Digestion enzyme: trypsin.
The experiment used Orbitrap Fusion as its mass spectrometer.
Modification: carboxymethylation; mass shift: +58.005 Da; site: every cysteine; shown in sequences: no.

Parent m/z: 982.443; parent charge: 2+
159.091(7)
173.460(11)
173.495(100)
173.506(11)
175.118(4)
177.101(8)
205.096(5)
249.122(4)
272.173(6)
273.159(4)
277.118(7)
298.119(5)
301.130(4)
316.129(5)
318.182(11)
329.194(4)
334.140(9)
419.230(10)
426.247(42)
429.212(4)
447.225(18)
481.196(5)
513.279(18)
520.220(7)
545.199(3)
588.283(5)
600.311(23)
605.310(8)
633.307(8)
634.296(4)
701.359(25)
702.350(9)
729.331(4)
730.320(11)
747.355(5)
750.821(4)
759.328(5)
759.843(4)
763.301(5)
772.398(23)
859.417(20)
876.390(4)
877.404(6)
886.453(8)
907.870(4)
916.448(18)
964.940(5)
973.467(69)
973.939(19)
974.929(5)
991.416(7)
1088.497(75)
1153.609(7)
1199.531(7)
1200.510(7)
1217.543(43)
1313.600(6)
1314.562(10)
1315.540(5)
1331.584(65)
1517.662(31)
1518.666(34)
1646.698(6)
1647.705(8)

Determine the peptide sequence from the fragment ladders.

For precursor m/z 982.443 and charge 2+: neutral mass 1962.871 Da.

Reading the y ions from the C-terminus, with water plus a proton (19.018) as the start:
y1 175.118: +156.100 = R
y2 272.173: +97.055 = P
y3 329.194: +57.021 = G
y4 426.247: +97.053 = P
y5 513.279: +87.032 = S
y6 600.311: +87.032 = S
y7 701.359: +101.048 = T
y8 772.398: +71.039 = A
y10 916.448: +144.050 = a gap consistent with G + S
y11 973.467: +57.019 = G
y12 1088.497: +115.030 = D
y13 1217.543: +129.046 = E
y14 1331.584: +114.041 = N
y15 1517.662: +186.078 = W
y16 1646.698: +129.036 = E
Going from the last y ion to the whole peptide (MH+): 317.18 = an unread stretch

b series (read from the N-terminus; start 1.007, a proton):
b(n) 318.182: +317.175 = an unread stretch
b(n) 447.225: +129.043 = E
b(n) 633.307: +186.082 = W
b(n) 876.390: +243.083 = a gap consistent with D + Q, or E + N, or G + W
b(n) 991.416: +115.026 = D

Reading, N- to C-terminus: {317.175}EWNEDG{144.050}ATSSPGPR (unresolved stretches are given as masses).

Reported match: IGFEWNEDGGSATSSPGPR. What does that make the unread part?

317.175: IGF, 317.174 by calculation
144.050: GS, 144.053 by calculation
Whole peptide: calculated 1962.871 Da, measured 1962.871.

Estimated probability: 0.99
What each peak is:
y12 1088.497
y11 973.467
y14 1331.584
y13 1217.543
y4 426.247
y15 M+1 1518.666
y15 1517.662
y7 701.359
y6 600.311
y8 772.398
parent-NH3 2+ 973.939
y10 916.448
b4 447.225
y5 513.279
b3 318.182
b6-NH3 730.320
a4 419.230
y14-NH3 1314.562
int. GFE 334.140
a5 605.310
int. GF-CO 177.101
b5 633.307
y16 M+1 1647.705
int. GFEW 520.220
y13-NH3 1200.510
int. FE 277.118
b8 991.416
W immonium 159.091
y13-H2O 1199.531
y2 272.173
y16 1646.698
int. EW-H2O 298.119
int. EW 316.129
int. GF 205.096
y3 329.194
y15-NH3 2+ 750.821
b6-H2O 729.331
int. FE-CO 249.122
b4-H2O 429.212
b7 876.390
int. WN 301.130
y1 175.118
int. WNED 545.199